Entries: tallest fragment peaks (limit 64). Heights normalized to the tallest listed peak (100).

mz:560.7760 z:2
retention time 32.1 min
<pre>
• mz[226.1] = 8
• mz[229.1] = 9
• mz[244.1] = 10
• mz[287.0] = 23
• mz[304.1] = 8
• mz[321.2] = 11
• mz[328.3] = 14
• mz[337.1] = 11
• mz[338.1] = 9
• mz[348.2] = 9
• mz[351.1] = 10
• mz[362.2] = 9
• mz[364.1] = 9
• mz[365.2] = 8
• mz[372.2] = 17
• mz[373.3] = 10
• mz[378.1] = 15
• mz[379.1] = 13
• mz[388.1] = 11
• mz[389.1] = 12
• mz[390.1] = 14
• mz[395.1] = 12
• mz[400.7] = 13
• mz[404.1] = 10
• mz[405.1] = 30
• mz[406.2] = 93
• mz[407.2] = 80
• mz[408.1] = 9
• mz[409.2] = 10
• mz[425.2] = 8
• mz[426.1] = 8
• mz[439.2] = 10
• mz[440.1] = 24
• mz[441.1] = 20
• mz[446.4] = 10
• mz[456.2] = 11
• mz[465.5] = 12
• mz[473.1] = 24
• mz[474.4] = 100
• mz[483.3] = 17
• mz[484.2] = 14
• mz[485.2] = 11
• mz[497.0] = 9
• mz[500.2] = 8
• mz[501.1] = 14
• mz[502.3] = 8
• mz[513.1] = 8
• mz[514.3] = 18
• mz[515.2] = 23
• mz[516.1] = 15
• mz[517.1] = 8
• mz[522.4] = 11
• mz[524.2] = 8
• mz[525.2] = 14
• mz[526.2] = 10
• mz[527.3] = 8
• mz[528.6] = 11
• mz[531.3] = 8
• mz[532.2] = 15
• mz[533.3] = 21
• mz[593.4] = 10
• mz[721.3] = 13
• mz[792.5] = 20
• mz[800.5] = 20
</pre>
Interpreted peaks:
* 226.1 = y2-H2O
* 244.1 = y2
* 321.2 = b2
* 372.2 = y3
* 378.1 = b3
* 474.4 = y9++
* 501.1 = y4
* 800.5 = y8
Leading candidate: (+42.01)-MFGGQGEKPK
Est. probability: 0.99
Modified residues: acetylation on the N-terminus
Elemental formula: C49H77N13O15S
Precursor mass error: -0.7 ppm
Explained intensity: 19%
Bonds covered: 6 of 9
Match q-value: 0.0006
Source protein: Importin subunit alpha (TCDM_01484, V5B924)

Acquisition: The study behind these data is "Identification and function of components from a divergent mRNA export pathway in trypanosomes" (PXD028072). The sample originates from Trypanosoma cruzi Dm28c. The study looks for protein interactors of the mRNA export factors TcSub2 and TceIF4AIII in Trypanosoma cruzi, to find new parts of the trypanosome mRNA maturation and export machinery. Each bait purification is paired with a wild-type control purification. Experimental condition: strain: Dm28c; treatment: pull-down bait TceIF4AIII. Protease: trypsin. Source instrument: LTQ Orbitrap XL ETD. Fragment tolerance: 0.5 m/z.